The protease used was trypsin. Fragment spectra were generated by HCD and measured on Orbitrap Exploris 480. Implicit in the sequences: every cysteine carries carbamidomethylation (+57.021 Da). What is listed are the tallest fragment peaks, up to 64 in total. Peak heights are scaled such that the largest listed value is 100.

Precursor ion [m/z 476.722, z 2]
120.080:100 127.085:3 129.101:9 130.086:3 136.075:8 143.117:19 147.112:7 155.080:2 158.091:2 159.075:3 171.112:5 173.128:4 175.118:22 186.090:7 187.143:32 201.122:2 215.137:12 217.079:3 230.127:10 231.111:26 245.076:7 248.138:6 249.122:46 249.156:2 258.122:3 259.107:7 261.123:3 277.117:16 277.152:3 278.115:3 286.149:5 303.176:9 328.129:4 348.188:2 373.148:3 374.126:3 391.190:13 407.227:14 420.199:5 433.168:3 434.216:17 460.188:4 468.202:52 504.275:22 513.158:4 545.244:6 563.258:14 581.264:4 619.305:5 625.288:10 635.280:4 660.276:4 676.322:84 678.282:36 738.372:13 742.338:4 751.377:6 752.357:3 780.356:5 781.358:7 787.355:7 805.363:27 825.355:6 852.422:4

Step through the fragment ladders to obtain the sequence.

The precursor m/z of 476.722 at charge 2+ translates to a neutral mass of 951.429 Da.

y ions, from the C-terminus, starting at water plus a proton (19.018):
y1 175.118: +156.100 = R
y3 391.190: +216.072 = possibly D + T, or E + S
y4 504.275: +113.085 = L/I
y5 619.305: +115.030 = D
y6 676.322: +57.017 = G
y7 805.363: +129.041 = E
From the end of the y ladder to the whole peptide (MH+): 147.07 = F

Partial sequence: FEGDL<216.072>R. Mass does not tell L from I, so L stands for either.

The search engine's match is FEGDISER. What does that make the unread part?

SE accounts for the 216.072 gap (calc. 216.075).
Its calculated mass is 951.430 Da, and the precursor gives 951.429.

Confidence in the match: 99%
What each peak is: 120.08 imm. F | 158.09 y1-NH3 | 173.13 internal-IS-CO | 175.12 y1 | 201.12 internal-IS | 217.08 internal-SE | 249.12 a2 | 259.11 b2-H2O | 277.12 b2 | 286.15 y2-H2O | 391.19 y3 | 468.20 precursor-NH3^2+ | 504.28 y4 | 619.31 y5 | 676.32 y6 | 787.36 y7-H2O | 805.36 y7